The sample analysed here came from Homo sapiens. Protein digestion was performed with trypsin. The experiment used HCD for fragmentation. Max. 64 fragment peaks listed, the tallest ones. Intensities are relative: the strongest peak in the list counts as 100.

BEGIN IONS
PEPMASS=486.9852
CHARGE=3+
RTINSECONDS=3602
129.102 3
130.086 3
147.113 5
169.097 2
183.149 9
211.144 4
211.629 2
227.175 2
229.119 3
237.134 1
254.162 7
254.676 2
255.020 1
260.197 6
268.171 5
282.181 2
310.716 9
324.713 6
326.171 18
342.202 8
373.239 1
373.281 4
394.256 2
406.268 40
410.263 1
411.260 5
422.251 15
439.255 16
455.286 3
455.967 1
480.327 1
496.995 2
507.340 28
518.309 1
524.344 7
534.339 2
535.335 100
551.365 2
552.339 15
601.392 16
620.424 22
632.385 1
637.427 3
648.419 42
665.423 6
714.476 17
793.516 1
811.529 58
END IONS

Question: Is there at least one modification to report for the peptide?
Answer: No, nothing to report.

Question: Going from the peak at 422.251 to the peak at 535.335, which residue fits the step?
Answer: The two peaks differ by 113.084; this matches leucine or isoleucine (L/I), residue mass 113.084.

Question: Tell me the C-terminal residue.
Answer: It is lysine (K).

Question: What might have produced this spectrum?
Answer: PRPALLPLDLLLK
Est. probability: 0.99

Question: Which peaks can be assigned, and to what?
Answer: 129.10 (y1-H2O) | 130.09 (y1-NH3) | 147.11 (y1) | 169.10 (PA internal) | 183.15 (LP-CO internal) | 211.14 (LP internal) | 211.63 (b4^2) | 227.18 (LL internal) | 229.12 (LD internal) | 237.13 (b2-NH3) | 254.16 (b2) | 260.20 (y2) | 268.17 (b5^2) | 282.18 (PAL internal) | 324.71 (b6^2) | 326.17 (PLD internal) | 342.20 (LDL internal) | 373.24 (b7^2) | 373.28 (y3) | 394.26 (a4) | 406.27 (y7^2) | 422.25 (b4) | 439.26 (LPLD internal) | 455.29 (LDLL internal) | 507.34 (a5) | 518.31 (b5-NH3) | 535.34 (b5) | 552.34 (PLDLL internal) | 601.39 (y5) | 620.42 (a6) | 648.42 (b6) | 665.42 (PLDLLL internal) | 714.48 (y6) | 793.52 (y7-H2O) | 811.53 (y7)

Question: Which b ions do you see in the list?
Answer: b2, b4, b5, b6 and b7.

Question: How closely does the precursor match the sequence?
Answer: theoretical_mz=486.9851; error=+0.3 ppm.